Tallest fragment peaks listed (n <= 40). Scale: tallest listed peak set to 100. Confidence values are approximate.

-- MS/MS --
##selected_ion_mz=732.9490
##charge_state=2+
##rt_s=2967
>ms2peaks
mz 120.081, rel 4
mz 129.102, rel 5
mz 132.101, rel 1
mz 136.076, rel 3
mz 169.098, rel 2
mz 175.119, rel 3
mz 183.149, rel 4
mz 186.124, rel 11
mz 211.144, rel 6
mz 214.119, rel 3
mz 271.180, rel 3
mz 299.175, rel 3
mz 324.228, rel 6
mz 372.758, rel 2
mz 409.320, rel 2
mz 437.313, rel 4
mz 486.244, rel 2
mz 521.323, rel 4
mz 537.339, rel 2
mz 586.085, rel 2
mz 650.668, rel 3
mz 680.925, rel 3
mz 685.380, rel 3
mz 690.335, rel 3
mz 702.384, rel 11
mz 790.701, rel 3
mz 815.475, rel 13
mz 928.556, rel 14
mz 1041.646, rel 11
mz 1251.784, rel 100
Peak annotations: 1251.78 = y11 | 928.56 = y8 | 815.48 = y7 | 702.38 = y6 | 186.12 = a2 | 1041.65 = y9 | 324.23 = PIL internal | 211.14 = PI internal | 521.32 = y9^2 | 183.15 = PI-28 internal | 437.31 = PILI internal | 214.12 = b2 | 175.12 = y1 | 537.34 = b5
Suggested sequence: NVPILILGNKIDR (confidence 0.99)
Modified residues: none
Chemical formula: C66H117N19O18
Intensity explained: 82%
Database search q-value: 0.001
Neutral mass: 1463.883 Da

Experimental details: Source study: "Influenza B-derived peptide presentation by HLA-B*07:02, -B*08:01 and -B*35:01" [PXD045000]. Source organism: Homo sapiens. The peptides were measured without protease digestion. The instrument used was Q Exactive.